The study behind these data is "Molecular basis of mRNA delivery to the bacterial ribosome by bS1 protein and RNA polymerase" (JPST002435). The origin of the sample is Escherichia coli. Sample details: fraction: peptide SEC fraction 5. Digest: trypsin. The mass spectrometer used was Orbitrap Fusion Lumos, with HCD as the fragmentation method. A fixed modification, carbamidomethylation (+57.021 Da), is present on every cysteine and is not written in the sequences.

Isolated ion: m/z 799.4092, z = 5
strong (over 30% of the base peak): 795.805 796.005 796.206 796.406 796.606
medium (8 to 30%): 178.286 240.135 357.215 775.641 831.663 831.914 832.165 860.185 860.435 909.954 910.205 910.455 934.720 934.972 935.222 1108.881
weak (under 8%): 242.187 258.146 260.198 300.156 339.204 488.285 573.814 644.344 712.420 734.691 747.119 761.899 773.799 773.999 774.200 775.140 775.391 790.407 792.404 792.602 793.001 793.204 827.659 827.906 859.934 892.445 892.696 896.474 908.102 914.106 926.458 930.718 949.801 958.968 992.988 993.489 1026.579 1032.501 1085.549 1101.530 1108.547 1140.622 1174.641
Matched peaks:
b2-H2O	240.135
y2-H2O	242.187
b2	258.146
y2	260.198
VAE internal	300.156
b3-H2O	339.204
b3	357.215
b10++	573.814
y6	712.420
prec-H2O^5	795.805
prec-NH3^5	796.005
prec-NH3^5 13C	796.206
prec-NH3^5 13C2	796.406
prec-NH3^5 13C3	796.606
b8	896.474
b24+++	914.106
y25+++	949.801
y17++	958.968
y9	1026.579
y18++	1032.501
y29+++	1108.547
y29+++ 13C	1108.881
y10	1140.622
Plausible peptides:
1) EKVAEIPELHAVSEFIHFACTSEDINNLSHALMLK (probable)
Precursor mass error: +7.1 ppm; Intensity explained: 59%; Bond coverage: 12 of 34; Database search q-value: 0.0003; Protein: Adenylosuccinate lyase (purB, P0AB89); Protein positions: 102-136; Neutral mass: 3992.010 Da